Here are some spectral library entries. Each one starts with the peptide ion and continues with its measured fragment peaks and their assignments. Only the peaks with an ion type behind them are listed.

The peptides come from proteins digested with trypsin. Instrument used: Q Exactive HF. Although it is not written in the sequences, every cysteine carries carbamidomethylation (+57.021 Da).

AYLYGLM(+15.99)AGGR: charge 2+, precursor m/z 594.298
<mz>175.118</mz><i>4</i> = y1
<mz>207.111</mz><i>90</i> = a2
<mz>235.106</mz><i>100</i> = b2
<mz>249.158</mz><i>25</i> = int. YL-CO
<mz>277.153</mz><i>8</i> = int. YL
<mz>348.189</mz><i>36</i> = b3
<mz>360.197</mz><i>13</i> = y4
<mz>420.702</mz><i>17</i> = y8++
<mz>477.245</mz><i>2</i> = y9++
<mz>507.231</mz><i>20</i> = y5
<mz>556.319</mz><i>2</i> = y6-CH4SO
<mz>613.338</mz><i>52</i> = y7-CH4SO
<mz>620.313</mz><i>10</i> = y6
<mz>677.335</mz><i>94</i> = y7
<mz>776.399</mz><i>58</i> = y8-CH4SO
<mz>840.398</mz><i>77</i> = y8
<mz>889.482</mz><i>23</i> = y9-CH4SO
<mz>953.480</mz><i>26</i> = y9
Confidence: very strong

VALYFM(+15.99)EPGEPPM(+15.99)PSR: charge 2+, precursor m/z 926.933
<mz>171.111</mz><i>8</i> = b2
<mz>175.118</mz><i>8</i> = y1
<mz>277.083</mz><i>5</i> = int. M(+15.99)E
<mz>284.194</mz><i>27</i> = b3
<mz>359.200</mz><i>27</i> = y3
<mz>636.343</mz><i>49</i> = y6-CH4SO
<mz>700.340</mz><i>100</i> = y6
<mz>919.456</mz><i>39</i> = y9-CH4SO
<mz>983.454</mz><i>63</i> = y9
<mz>1048.502</mz><i>12</i> = y10-CH4SO
<mz>1112.487</mz><i>13</i> = y10
<mz>1153.523</mz><i>4</i> = b10
<mz>1195.531</mz><i>11</i> = y11-CH4SO
<mz>1259.530</mz><i>3</i> = y11
<mz>1342.600</mz><i>3</i> = y12-CH4SO
<mz>1406.604</mz><i>2</i> = y12
Confidence: very strong

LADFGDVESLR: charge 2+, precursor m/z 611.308
<mz>157.132</mz><i>61</i> = a2
<mz>173.127</mz><i>17</i> = int. SL-CO
<mz>175.117</mz><i>32</i> = y1
<mz>185.127</mz><i>54</i> = b2
<mz>201.122</mz><i>32</i> = int. SL
<mz>272.122</mz><i>4</i> = int. GDV
<mz>300.153</mz><i>54</i> = b3
<mz>375.232</mz><i>5</i> = y3
<mz>504.274</mz><i>9</i> = y4
<mz>603.343</mz><i>30</i> = y5
<mz>718.370</mz><i>10</i> = y6
<mz>775.389</mz><i>100</i> = y7
<mz>922.455</mz><i>56</i> = y8
<mz>1037.480</mz><i>89</i> = y9
<mz>1108.521</mz><i>27</i> = y10
Confidence: very strong

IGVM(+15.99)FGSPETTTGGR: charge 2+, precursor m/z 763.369
<mz>171.112</mz><i>7</i> = b2
<mz>175.118</mz><i>20</i> = y1
<mz>270.180</mz><i>18</i> = b3
<mz>292.126</mz><i>10</i> = int. FGS
<mz>295.109</mz><i>12</i> = int. M(+15.99)F
<mz>304.130</mz><i>14</i> = int. GVM(+15.99)
<mz>417.214</mz><i>14</i> = b4
<mz>592.302</mz><i>10</i> = y6
<mz>731.367</mz><i>16</i> = precursor-CH4SO++
<mz>818.395</mz><i>100</i> = y8
<mz>905.429</mz><i>27</i> = y9
<mz>962.448</mz><i>86</i> = y10
<mz>1109.512</mz><i>59</i> = y11
<mz>1256.548</mz><i>7</i> = y12
Confidence: very strong